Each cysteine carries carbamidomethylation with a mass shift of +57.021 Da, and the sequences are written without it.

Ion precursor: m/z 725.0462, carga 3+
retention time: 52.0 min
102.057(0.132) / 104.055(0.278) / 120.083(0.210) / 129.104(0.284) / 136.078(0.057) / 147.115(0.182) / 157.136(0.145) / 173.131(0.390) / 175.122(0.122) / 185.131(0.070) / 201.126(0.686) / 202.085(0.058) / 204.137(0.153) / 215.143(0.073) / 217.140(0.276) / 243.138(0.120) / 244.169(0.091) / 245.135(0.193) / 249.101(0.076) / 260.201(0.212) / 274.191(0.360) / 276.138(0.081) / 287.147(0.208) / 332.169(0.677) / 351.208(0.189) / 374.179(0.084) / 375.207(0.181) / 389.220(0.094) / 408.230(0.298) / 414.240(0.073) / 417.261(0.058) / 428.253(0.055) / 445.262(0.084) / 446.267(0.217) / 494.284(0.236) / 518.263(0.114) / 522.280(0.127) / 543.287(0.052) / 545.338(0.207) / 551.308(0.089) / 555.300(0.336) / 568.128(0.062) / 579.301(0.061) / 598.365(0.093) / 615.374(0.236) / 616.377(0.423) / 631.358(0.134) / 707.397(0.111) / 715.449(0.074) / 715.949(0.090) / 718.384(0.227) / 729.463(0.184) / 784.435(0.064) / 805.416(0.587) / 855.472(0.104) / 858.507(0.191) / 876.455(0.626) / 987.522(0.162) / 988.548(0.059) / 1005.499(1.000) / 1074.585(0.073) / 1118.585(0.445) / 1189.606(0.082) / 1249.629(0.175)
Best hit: AIKDAVEGAEDSEELAVADLK
Chance of being right: 0.99
Modified residues: none
Error: +17.0 ppm
Bonds covered: 15 of 20
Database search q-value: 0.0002
From protein: N-acetylmuramic acid 6-phosphate etherase (murQ, A0A1D2KD16)
Organism: Brochothrix thermosphacta
Assignments: immonium E 102.06 | y1-18 129.10 | y1 147.12 | a2 157.14 | b2 185.13 | y2 260.20 | int(KDAV) 414.24 | b4 428.25 | y4 446.27 | y9^2+ 494.28 | y5 545.34 | b6 598.37 | y6 616.38 | y7 729.46 | b8 784.44 | b9 855.47 | y8 858.51 | b20-17^2+ 1005.50 | y10 1074.59 | y11 1189.61
Probably mixed in: SLMIEASSIEDVR [z=2] - y1 175.12 | b2 201.13 | y2 274.19 | b3 332.17 | y3 389.22 | y4 518.26 | y6 718.38 | y7 805.42 | y8 876.46 | y10 1118.59 | y11 1249.63

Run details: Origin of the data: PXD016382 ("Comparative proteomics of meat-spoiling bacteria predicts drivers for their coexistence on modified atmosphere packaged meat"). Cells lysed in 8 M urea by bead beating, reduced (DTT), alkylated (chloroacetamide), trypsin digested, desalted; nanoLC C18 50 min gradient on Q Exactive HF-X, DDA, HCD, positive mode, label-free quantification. Experimental condition: material: bacterial cells; medium: meat simulation medium; time: exponential growth phase. Cleaved with trypsin. Fragmentation was carried out by HCD, with Q Exactive HF-X as the instrument.